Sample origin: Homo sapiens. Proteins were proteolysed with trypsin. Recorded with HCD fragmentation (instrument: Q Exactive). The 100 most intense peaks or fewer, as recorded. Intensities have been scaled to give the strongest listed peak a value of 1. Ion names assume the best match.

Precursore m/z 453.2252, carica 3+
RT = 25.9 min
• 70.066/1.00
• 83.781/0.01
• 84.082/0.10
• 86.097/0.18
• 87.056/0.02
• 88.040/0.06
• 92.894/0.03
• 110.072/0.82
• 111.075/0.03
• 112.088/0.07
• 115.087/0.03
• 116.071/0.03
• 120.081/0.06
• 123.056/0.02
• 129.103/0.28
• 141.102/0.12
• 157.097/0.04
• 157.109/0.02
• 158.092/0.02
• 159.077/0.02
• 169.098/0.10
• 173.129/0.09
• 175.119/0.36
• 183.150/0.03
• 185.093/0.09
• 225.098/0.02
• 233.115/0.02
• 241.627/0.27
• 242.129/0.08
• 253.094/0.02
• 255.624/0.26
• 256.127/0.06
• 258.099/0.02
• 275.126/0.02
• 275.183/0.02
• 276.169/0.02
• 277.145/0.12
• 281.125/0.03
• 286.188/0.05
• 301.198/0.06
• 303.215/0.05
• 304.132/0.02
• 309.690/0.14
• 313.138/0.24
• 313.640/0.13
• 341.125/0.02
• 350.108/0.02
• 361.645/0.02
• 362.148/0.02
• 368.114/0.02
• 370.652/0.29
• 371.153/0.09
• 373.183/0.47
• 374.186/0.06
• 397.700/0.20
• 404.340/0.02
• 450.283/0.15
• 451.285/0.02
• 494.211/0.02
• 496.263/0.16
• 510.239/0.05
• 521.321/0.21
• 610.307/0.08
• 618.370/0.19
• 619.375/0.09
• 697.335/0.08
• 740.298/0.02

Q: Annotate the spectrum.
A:
175.12 → y1 +R
303.22 → y2 +K
450.28 → y3 +F
521.32 → y4 +A
618.37 → y5 +P
309.69 → y5 2+
373.18 → b3 +RTD
510.24 → b4 +H
255.62 → b4 2+
313.14 → b5 2+ +D
740.30 → b6 +D
370.65 → b6 2+
157.11 → y1-H2O
158.09 → y1-NH3
286.19 → y2-NH3
304.13 → b5-H2O 2+
361.65 → b6-H2O 2+
141.10 → internal PA-CO
169.10 → internal PA
225.10 → internal DH-CO
253.09 → internal DH
276.17 → internal FK
70.07 → Imm-P
84.08 → Imm-K-NH3
88.04 → Imm-D
110.07 → Imm-H
112.09 → Imm-R-NH3
120.08 → Imm-F
111.08 → Imm-H 13C
256.13 → b4 2+ 13C
313.64 → b5 2+ 13C
371.15 → b6 2+ 13C
374.19 → b3 13C
451.29 → y3 13C
619.38 → y5 13C

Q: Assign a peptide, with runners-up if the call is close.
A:
* RTDHDDPAFKR, 99%